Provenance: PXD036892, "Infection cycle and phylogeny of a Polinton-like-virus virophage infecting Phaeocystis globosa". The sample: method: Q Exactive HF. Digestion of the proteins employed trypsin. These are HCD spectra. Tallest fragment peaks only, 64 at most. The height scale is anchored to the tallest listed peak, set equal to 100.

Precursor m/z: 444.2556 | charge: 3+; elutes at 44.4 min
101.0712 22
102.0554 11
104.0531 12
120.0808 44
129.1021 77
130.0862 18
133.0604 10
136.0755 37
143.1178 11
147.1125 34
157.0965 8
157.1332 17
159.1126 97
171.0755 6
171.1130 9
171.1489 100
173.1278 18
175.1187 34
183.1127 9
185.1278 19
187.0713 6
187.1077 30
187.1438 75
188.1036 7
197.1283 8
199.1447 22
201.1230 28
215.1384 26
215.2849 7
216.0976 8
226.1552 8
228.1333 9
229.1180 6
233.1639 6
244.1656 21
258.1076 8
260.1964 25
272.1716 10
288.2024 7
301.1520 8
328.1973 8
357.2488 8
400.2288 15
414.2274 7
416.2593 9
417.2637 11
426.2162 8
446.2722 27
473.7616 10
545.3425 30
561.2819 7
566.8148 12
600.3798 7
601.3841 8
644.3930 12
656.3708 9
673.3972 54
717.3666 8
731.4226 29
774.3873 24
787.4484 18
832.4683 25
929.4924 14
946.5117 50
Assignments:
| m/z | ion |
|---|---|
| 171.1489 | a2 |
| 129.1021 | y1-H2O |
| 946.5117 | y8 |
| 147.1125 | y1 |
| 731.4226 | y6 |
| 832.4683 | y7 |
| 260.1964 | y2 |
| 199.1447 | b2 |
| 130.0862 | y1-NH3 |
| 929.4924 | y8-NH3 |
| 104.0531 | imm M |
| 566.8148 | y10++ |
| 644.3930 | y5 |
| 473.7616 | y8++ |
| 357.2488 | y3 |
| 301.1520 | int(SVN) |
First choice: VVSVNTSMRPLK - 0.99
Modifications: none | Molecular formula: C57H103N17O17S | Explained intensity: 34% | Order not fixed by the main ion series: S3-V4, M8-R9